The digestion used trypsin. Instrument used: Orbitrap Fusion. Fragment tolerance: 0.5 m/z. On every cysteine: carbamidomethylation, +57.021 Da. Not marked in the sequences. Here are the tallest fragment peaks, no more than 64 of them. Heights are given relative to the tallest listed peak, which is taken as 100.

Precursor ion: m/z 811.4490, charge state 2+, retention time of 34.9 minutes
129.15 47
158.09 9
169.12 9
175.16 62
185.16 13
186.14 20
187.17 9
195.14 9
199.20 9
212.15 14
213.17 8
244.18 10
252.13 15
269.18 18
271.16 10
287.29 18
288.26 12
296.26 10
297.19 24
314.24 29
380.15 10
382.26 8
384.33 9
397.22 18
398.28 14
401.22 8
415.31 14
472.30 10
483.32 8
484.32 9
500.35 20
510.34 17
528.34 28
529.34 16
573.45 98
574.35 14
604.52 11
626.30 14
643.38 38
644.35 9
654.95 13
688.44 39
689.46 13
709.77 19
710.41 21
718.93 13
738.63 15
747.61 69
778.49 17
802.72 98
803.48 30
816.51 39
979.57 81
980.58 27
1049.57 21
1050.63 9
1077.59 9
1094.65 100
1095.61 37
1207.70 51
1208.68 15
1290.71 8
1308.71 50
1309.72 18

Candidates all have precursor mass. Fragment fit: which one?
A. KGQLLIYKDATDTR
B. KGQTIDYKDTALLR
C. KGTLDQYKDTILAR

B, sequence KGQTIDYKDTALLR. Matched b and y ion counts: 8 for A, 21 for B and 12 for C.

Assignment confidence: very high, 99%
Peak labels: 175.16 (y1), 288.26 (y2), 401.22 (y3), 472.30 (y4), 573.45 (y5), 688.44 (y6), 816.51 (y7), 979.57 (y8), 1094.65 (y9), 1207.70 (y10), 604.52 (y10^2+), 1308.71 (y11), 654.95 (y11^2+), 718.93 (y12^2+), 747.61 (y13^2+), 186.14 (b2), 314.24 (b3), 415.31 (b4), 528.34 (b5), 643.38 (b6), 1049.57 (b9), 271.16 (y2-NH3), 384.33 (y3-NH3), 1077.59 (y9-NH3), 1290.71 (y11-H2O), 169.12 (b2-NH3), 296.26 (b3-H2O), 297.19 (b3-NH3), 397.22 (b4-H2O), 510.34 (b5-H2O), 626.30 (b6-NH3), 500.35 (a5), 778.49 (a7), 158.09 (a2 or y1-NH3), 802.72 (precursor-H2O^2+), 574.35 (y5 isotope), 644.35 (b6 isotope), 689.46 (y6 isotope), 980.58 (y8 isotope), 1050.63 (b9 isotope), 1095.61 (y9 isotope), 1208.68 (y10 isotope), 1309.72 (y11 isotope)